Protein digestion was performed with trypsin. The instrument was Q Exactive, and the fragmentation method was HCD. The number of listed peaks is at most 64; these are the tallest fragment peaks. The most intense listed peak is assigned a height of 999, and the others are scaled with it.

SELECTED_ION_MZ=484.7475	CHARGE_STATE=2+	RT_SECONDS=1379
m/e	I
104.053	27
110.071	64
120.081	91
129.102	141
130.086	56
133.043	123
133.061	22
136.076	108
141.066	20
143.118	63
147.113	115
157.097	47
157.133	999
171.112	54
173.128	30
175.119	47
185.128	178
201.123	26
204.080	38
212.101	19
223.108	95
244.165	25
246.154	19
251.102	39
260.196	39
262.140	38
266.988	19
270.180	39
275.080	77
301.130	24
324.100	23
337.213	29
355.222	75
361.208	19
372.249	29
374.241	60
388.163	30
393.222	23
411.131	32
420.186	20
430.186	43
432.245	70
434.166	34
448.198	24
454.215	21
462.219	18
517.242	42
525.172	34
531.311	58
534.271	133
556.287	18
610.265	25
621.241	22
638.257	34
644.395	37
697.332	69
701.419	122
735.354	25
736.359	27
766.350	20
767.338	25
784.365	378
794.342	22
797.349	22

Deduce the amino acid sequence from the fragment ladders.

Precursor record: m/z 484.7475 | charge 2+ | neutral mass 967.480 Da.

y ladder from the C-terminus, baseline water + proton = 19.018:
y1 147.113: +128.095 = K
y2 260.196: +113.083 = L/I
y3 374.241: +114.045 = N
y4 534.271: +160.030 = C(+57.02)
y5 697.332: +163.061 = Y
y6 784.365: +87.033 = S
Going from the last y ion to the whole peptide (MH+): 184.12 = a gap (could be A + L/I, in either order)

These singly charged ions give only part of the sequence: [184.12 Da]SYC(cam)NLK. L is written for L/I.

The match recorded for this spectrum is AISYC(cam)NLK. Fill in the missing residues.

- AI: calculated 184.121, observed 184.12
The whole peptide comes to 967.480 Da, against 967.480 measured.

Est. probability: 99%
Labelled peaks: {"y1-H2O": 129.10, "y1-NH3": 130.09, "imm C(cam)": 133.04, "imm Y": 136.08, "y1": 147.11, "a2": 157.13, "internal-IS-CO": 173.13, "b2": 185.13, "internal-IS": 201.12, "internal-SY-CO": 223.11, "a3": 244.17, "internal-SY": 251.10, "y2": 260.20, "internal-C(cam)N": 275.08, "internal-YC(cam)": 324.10, "y3": 374.24, "internal-C(cam)NL": 388.16, "internal-SYC(cam)": 411.13, "y4-NH3": 517.24, "internal-SYC(cam)N": 525.17, "y4": 534.27, "y5": 697.33, "y6-H2O": 766.35, "y6-NH3": 767.34, "y6": 784.37}